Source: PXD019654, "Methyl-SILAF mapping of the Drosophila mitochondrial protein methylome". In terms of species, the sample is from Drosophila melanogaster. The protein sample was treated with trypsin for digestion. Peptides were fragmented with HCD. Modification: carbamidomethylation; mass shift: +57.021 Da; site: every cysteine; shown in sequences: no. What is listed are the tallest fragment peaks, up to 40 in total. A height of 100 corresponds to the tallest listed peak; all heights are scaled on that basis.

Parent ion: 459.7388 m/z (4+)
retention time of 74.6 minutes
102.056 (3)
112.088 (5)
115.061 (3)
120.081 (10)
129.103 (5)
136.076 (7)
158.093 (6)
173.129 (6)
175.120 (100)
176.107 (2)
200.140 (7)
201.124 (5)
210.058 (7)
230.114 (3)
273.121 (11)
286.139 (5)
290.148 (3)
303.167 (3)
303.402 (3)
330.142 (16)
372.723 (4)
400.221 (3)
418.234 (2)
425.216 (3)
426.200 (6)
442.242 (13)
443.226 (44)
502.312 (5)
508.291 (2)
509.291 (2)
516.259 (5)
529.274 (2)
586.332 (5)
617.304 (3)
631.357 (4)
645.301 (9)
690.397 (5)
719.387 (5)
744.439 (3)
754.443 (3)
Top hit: ETFREVNTDLEQAKR (0.90)
Molecular formula: C77H126N24O28
Bonds covered: 4 of 14
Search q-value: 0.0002
From protein: Proline dehydrogenase 1, mitochondrial (slgA, Q04499)
Position in protein: 486-500
Stretches of unproven order: E1-D9, Q12-K14
Ions assigned: 175.120 y1 | 120.081 immonium F | 645.301 b5-H2O | 200.140 internal AK | 158.093 y1-NH3 | 516.259 b4-H2O | 112.088 immonium R-NH3 | 502.312 y4 | 631.357 y5 | 372.723 y6²⁺ | 102.056 a1 | 744.439 y6 | 529.274 y9-NH3²⁺